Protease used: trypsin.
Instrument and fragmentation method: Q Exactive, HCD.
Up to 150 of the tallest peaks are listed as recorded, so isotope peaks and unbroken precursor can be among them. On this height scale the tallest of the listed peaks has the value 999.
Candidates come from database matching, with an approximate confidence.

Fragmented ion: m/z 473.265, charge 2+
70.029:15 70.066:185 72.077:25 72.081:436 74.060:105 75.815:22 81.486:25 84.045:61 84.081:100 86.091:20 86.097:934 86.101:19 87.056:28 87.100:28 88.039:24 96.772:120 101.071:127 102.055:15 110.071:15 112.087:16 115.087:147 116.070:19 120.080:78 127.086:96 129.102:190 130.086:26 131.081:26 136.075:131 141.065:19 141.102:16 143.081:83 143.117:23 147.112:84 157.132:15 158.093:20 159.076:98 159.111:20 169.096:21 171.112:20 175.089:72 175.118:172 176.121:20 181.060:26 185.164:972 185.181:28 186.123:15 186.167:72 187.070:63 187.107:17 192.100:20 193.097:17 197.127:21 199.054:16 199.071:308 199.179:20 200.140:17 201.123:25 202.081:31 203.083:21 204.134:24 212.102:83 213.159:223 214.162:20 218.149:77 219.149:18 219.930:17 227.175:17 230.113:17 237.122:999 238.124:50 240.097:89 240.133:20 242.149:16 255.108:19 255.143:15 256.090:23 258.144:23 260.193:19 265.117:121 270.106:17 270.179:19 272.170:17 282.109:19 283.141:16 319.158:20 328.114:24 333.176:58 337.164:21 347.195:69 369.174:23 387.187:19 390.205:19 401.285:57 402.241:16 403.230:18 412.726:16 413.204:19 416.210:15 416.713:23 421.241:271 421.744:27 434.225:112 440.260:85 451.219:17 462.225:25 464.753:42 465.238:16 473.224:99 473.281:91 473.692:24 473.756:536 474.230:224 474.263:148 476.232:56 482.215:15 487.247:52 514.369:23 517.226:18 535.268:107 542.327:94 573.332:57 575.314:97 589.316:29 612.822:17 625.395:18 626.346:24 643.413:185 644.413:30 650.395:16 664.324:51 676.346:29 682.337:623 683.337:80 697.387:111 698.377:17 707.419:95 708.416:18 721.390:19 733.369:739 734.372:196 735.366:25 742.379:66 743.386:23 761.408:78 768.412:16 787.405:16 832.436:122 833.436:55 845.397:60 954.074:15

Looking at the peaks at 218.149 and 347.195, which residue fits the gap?
They sit 129.046 apart, and that matches glutamate (E) (residue mass 129.043).

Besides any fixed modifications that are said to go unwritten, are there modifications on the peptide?
None to report.

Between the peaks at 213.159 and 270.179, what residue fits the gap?
For a gap of 57.020, the match is glycine (G), with residue mass 57.021.

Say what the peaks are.
immonium V 72.081; immonium E-H2O 84.045; immonium K-NH3 84.081; immonium L/I 86.097; immonium L/I M+1 87.100; immonium E 102.055; y1-H2O 129.102; y1-NH3 130.086; y1 147.112; a2 185.164; a2 M+1 186.167; y2-H2O 200.140; y2-NH3 201.123; b2 213.159; b2 M+1 214.162; y2 218.149; y2 M+1 219.149; GSI-H2O internal 240.133; GSI internal 258.144; b3 270.179; y3 347.195; GSIE internal 387.187; p-NH3^2+ 464.753; y4 476.232; y5 589.316; y6 676.346; y7 733.369; y7 M+1 734.372; y8 832.436; y8 M+1 833.436

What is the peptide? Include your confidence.
LVGSIEEAK
Chance of being right: 0.99

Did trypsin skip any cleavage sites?
Missed cleavages: none.

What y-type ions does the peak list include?
y1, y2, y3, y4, y5, y6, y7 and y8.

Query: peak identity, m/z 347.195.
That's y3 at m/z 347.195, in other words the last 3 residues (EAK), charge 1+.